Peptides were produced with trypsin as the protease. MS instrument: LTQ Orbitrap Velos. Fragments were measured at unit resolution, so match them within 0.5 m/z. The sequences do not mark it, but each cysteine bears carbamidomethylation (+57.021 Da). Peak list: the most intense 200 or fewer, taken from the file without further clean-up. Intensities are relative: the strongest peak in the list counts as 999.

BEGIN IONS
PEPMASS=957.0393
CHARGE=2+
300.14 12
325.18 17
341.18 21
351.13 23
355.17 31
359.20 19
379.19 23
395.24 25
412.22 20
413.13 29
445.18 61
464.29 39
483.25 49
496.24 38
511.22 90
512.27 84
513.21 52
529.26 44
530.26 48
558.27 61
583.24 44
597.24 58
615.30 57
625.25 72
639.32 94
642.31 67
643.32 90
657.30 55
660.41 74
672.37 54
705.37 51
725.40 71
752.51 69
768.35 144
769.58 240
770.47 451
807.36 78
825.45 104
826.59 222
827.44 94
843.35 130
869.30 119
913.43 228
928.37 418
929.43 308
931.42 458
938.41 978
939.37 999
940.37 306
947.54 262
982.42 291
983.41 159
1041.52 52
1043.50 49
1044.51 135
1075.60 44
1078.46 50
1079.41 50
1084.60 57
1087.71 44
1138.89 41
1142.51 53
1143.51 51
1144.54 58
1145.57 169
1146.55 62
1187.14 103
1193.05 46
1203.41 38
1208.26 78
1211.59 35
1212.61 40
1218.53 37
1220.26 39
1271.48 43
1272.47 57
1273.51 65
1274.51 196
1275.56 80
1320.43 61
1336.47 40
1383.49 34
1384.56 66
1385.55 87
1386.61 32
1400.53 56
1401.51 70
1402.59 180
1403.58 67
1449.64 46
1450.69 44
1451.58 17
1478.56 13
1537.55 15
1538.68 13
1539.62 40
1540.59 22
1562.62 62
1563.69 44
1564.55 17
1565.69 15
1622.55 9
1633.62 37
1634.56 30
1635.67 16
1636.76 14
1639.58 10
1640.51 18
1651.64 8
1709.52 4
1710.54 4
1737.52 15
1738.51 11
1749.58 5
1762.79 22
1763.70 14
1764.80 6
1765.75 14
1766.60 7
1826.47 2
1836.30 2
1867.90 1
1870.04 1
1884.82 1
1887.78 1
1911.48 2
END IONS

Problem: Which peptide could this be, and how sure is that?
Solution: {"FLLHQETLPEQLLAEK(+4)": 0.99}

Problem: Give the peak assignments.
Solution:
351.13 y3
464.29 y4
705.37 y6
931.42 y8
1044.51 y9
1145.57 y10
1274.51 y11
1402.59 y12
770.47 y13^2+
511.22 b4
639.32 b5
768.35 b6
869.30 b7
982.42 b8
1079.41 b9
1336.47 b11
1449.64 b12
1562.62 b13
1762.79 b15
913.43 y8-H2O
1385.55 y12-NH3
483.25 a4
983.41 b8 iso1
1146.55 y10 iso1
1275.56 y11 iso1
1386.61 y12-NH3 iso1
1403.58 y12 iso1
1450.69 b12 iso1
1563.69 b13 iso1
1763.70 b15 iso1

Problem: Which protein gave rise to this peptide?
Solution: Nuclear pore complex protein Nup133 (NUP133, Q8WUM0), residues 1001 to 1016.

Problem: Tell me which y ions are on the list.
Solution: y3, y4, y6, y8, y9, y10, y11, y12 and y13.

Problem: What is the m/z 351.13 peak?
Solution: The signal at m/z 351.13 corresponds to y3, namely the last 3 residues (AEK), charge 1+.

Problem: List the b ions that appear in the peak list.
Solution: b4, b5, b6, b7, b8, b9, b11, b12, b13 and b15.